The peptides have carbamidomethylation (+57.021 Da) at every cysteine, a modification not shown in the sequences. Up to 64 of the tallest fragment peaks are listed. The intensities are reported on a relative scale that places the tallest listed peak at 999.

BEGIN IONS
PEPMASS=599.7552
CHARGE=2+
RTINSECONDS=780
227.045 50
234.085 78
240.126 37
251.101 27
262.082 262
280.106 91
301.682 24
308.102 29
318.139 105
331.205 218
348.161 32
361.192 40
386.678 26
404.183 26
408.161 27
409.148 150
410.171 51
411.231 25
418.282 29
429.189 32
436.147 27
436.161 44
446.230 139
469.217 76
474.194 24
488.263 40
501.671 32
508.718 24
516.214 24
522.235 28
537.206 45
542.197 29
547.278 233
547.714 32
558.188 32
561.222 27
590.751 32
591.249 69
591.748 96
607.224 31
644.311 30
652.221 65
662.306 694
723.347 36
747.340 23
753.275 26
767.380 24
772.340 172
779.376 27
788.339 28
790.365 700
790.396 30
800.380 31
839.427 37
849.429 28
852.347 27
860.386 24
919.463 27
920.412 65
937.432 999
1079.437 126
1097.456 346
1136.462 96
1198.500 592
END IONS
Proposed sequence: TCFQDTDVGR
Conf.: confident
Competing matches: nothing close
Modified residues: only the fixed ones
Elemental formula: C48H75N15O19S
Calculated mass: 1197.5084 Da
Backbone bonds with an ion: 7 of 9
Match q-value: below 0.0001
Precursor neutral mass: 1197.496 Da
Peak assignments: 937.432 = y8, 790.365 = y7, 662.306 = y6, 1198.500 = p, 1097.456 = y9, 262.082 = b2, 547.278 = y5, 331.205 = y3, 772.340 = y7-H2O, 409.148 = b3, 446.230 = y4, 1079.437 = y9-H2O, 591.748 = p-NH3²⁺ iso1, 234.085 = a2, 469.217 = y8²⁺, 591.249 = p-NH3²⁺, 920.412 = y8-NH3, 537.206 = b4, 436.161 = int CFQ, 590.751 = p-H2O²⁺, 308.102 = int CF, 753.275 = b6, 386.678 = y7-H2O²⁺

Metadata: The sample was digested using trypsin.